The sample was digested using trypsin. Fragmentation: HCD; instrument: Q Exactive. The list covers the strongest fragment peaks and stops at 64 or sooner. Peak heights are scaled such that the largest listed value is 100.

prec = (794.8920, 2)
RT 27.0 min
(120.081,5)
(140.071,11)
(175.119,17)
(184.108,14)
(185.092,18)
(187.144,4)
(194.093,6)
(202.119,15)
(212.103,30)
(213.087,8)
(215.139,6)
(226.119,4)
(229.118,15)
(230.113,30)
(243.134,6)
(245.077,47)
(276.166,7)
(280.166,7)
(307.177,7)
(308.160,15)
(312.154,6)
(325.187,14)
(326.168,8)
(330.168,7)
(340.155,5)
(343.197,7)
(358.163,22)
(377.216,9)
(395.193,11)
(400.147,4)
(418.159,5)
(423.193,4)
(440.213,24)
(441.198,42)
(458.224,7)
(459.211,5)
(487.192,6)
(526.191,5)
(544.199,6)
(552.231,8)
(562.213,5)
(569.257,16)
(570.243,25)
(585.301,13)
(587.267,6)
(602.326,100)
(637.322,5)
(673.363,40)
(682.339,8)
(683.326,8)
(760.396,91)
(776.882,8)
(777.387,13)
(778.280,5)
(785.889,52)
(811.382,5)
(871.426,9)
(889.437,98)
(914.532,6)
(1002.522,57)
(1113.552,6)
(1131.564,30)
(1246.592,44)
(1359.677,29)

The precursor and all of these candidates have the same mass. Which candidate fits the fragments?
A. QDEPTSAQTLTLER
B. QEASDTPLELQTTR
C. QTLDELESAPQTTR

C; QTLDELESAPQTTR. Matched b and y ions: 2 for A, 3 for B and 15 for C.

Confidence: very strong
Labelled peaks: y5 = 602.326; y8 = 889.437; y7 = 760.396; y9 = 1002.522; parent-H2O 2+ = 785.889; internal DE = 245.077; y11 = 1246.592; b4-NH3 = 441.198; y6 = 673.363; b2 = 230.113; b2-H2O = 212.103; y10 = 1131.564; y12 = 1359.677; b5-NH3 = 570.243; b4-H2O = 440.213; internal LDE = 358.163; y1 = 175.119; b5-H2O = 569.257; internal LD = 229.118; a2 = 202.119; b3-H2O = 325.187; y5-NH3 = 585.301; y8-H2O = 871.426; y3 = 377.216; b3-NH3 = 326.168; b2-NH3 = 213.087; b6-H2O = 682.339; b6-NH3 = 683.326; y2 = 276.166; b4 = 458.224; b3 = 343.197; internal TLD = 330.168; y10-H2O = 1113.552; b5 = 587.267; internal TL = 215.139; internal TLD-H2O = 312.154; internal EL = 243.134; internal TLDE = 459.211; b7-H2O = 811.382; internal PQ = 226.119; internal TL-CO = 187.144